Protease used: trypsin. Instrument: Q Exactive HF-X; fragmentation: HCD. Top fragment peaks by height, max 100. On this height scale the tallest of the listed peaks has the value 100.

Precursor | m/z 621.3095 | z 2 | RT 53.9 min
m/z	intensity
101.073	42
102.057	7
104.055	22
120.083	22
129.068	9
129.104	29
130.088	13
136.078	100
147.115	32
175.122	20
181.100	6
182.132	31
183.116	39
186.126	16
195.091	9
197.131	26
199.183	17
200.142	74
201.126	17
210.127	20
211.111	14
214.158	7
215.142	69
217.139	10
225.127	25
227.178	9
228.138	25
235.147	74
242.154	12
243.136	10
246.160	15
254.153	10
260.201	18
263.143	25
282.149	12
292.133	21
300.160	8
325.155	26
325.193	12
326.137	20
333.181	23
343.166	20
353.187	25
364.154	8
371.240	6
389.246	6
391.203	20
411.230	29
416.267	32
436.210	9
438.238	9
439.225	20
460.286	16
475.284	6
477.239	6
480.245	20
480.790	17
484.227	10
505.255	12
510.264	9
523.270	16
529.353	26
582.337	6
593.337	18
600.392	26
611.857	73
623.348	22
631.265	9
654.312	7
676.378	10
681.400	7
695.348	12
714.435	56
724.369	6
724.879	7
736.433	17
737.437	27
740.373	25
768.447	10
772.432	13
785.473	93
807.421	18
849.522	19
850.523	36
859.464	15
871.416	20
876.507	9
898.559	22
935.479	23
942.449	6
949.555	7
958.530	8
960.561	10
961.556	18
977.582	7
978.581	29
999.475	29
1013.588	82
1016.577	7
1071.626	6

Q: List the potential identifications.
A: ELGAMM(+15.99)LFGEK (prob. 98%)

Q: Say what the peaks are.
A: 215.142 [a2], 147.115 [y1], 999.475 [y9], 129.104 [y1-H2O], 353.187 [b4-H2O], 225.127 [b2-H2O], 740.373 [y6], 333.181 [y3], 935.479 [y9-CH4SO], 120.083 [imm F], 104.055 [imm M], 871.416 [y7], 480.245 [y4], 593.337 [y5], 807.421 [y7-CH4SO], 130.088 [y1-NH3], 282.149 [b3-H2O], 484.227 [b5-H2O], 243.136 [b2], 676.378 [y6-CH4SO], 436.210 [y7^2+], 631.265 [b6-H2O], 300.160 [b3], 102.057 [a1], 942.449 [y8]
Probable co-eluting peptide: QVDIANALGIAR, charge 2, m/z 620.87; its peaks: 175.122 [y1], 228.138 [b2], 246.160 [y2], 343.166 [b3], 416.267 [y4], 529.353 [y5], 600.392 [y6], 714.435 [y7], 785.473 [y8], 898.559 [y9], 1013.588 [y10]